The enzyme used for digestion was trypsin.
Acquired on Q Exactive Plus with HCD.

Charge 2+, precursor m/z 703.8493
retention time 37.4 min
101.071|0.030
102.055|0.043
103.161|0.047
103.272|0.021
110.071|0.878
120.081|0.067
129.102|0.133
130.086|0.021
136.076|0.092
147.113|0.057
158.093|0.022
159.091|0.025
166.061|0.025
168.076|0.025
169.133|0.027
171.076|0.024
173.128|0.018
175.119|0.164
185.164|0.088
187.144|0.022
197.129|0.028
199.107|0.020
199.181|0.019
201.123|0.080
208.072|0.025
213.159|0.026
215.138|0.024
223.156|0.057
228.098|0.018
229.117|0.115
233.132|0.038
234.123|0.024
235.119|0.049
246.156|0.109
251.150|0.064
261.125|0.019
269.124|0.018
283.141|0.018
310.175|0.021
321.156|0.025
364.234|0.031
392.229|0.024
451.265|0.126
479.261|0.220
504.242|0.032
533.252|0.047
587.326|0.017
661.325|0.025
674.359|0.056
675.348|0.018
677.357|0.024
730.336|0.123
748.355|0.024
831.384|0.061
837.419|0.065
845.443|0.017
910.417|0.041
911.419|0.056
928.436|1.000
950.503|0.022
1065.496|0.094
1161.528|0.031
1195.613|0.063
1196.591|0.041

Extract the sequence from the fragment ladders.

The precursor, m/z 703.8493 with charge state 2+, has neutral mass 1405.684 Da.

With water plus a proton (19.018) as the starting point, the y ladder from the C-terminus reads:
y1 175.119: +156.101 = R
y2 246.156: +71.037 = A
y4 504.242: +258.086 = a gap consistent with E + E
y6 730.336: +226.094 = a gap that may be E + P (this step gives no order)
y7 831.384: +101.048 = T
y8 928.436: +97.052 = P
y9 1065.496: +137.060 = H
MH+ - last y ion: 341.20 = residues not identified by this step

b ions, from the N-terminus, starting at a proton (1.007):
b2 229.117: +228.110 = a gap that may be D + L/I, or E + V, or M + P (this step gives no order)
b4 479.261: +250.144 = a gap that may be H + L/I (this step gives no order)
b6 677.357: +198.096 = a gap that may be P + T (this step gives no order)

Given the precursor mass, the b ion at 229.117 and the y ion at 1065.496 break bonds that are 113.09 apart: L/I

These steps get as far as {228.110}LHPT{226.094}{258.086}AR, leaving the gaps open. Read L as L or I.

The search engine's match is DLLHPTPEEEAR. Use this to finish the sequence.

228.110 Da is DL, whose residues add up to 228.111.
226.094 Da is PE, whose residues add up to 226.095.
258.086 Da is EE, whose residues add up to 258.085.
Whole peptide: calculated 1405.684 Da, measured 1405.684.

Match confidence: 99%
Fragment ions: 175.12 = y1, 246.16 = y2, 504.24 = y4, 730.34 = y6, 831.38 = y7, 928.44 = y8, 1065.50 = y9, 533.25 = y9^2, 229.12 = b2, 479.26 = b4, 677.36 = b6, 158.09 = y1-NH3, 910.42 = y8-H2O, 201.12 = a2, 451.27 = a4, 199.11 = int. PT, 223.16 = int. LH-CO, 235.12 = int. HP, 251.15 = int. LH, 364.23 = int. LLH, 102.06 = immonium E, 110.07 = immonium H